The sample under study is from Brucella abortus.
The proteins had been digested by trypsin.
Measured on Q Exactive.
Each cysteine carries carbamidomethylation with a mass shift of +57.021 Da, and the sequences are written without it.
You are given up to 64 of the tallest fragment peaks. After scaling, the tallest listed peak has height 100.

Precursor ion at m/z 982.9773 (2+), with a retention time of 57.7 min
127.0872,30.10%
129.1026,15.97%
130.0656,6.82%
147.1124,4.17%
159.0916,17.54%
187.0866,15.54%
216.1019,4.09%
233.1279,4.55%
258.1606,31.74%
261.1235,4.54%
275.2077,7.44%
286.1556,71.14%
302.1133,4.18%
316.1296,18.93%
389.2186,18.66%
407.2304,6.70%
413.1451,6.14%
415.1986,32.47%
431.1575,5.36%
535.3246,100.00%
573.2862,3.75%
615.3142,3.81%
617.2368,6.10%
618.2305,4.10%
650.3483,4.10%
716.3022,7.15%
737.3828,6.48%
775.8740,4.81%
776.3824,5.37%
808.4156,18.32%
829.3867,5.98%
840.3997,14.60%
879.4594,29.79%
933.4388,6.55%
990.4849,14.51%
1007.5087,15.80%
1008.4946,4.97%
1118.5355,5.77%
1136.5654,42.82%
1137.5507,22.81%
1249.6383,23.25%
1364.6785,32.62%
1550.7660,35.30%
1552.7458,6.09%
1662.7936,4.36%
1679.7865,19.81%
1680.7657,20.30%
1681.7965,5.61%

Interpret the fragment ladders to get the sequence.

For the precursor at m/z 982.9773 in charge state 2+, the neutral mass is 1963.940 Da.

y series (read from the C-terminus; start 19.018, water plus a proton):
y1 147.1124: +128.0946 = K
y2 275.2077: +128.0953 = K
y4 535.3246: +260.1169 = a gap that fits L/I + M(+15.99), or P + Y (order open)
y5 650.3483: +115.0237 = D
y6 737.3828: +87.0345 = S
y7 808.4156: +71.0328 = A
y8 879.4594: +71.0438 = A
y9 1007.5087: +128.0493 = Q
y10 1136.5654: +129.0567 = E
y11 1249.6383: +113.0729 = L/I
y12 1364.6785: +115.0402 = D
y13 1550.7660: +186.0875 = W
End of the y ladder to MH+: 414.18 = an open gap

b fragments, read from the N-terminus, starting with one proton (1.007):
b2 286.1556: +285.1483 = a gap that fits E + R, or V + W (order open)
b3 415.1986: +129.0430 = E
b5 716.3022: +301.1036 = a gap that fits D + W (order open)
b6 829.3867: +113.0845 = L/I

The steps fix (285.1483 Da)EWDLEQAASD(260.1169 Da)KK, where a mass stands for residues that they leave open. L = Leu or Ile.

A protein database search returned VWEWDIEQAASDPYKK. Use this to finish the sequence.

285.1483 Da is VW, whose residues add up to 285.148.
260.1169 Da is PY, whose residues add up to 260.116.
Its calculated mass is 1963.932 Da, and the precursor gives 1963.940.

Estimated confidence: 0.99
Peak labels: 147.11 = y1 | 275.21 = y2 | 535.32 = y4 | 650.35 = y5 | 737.38 = y6 | 808.42 = y7 | 879.46 = y8 | 1007.51 = y9 | 1136.57 = y10 | 1249.64 = y11 | 1364.68 = y12 | 1550.77 = y13 | 775.87 = y13^2 | 1679.79 = y14 | 840.40 = y14^2 | 933.44 = y15^2 | 286.16 = b2 | 415.20 = b3 | 716.30 = b5 | 829.39 = b6 | 129.10 = y1-H2O | 990.48 = y9-NH3 | 1118.54 = y10-H2O | 258.16 = a2 | 233.13 = PY-CO internal | 261.12 = PY internal | 302.11 = WD internal | 316.13 = WE internal | 389.22 = PYK internal | 413.15 = EWD-H2O internal | 431.16 = EWD internal | 617.24 = WEWD internal | 159.09 = imm W | 776.38 = y13^2 13C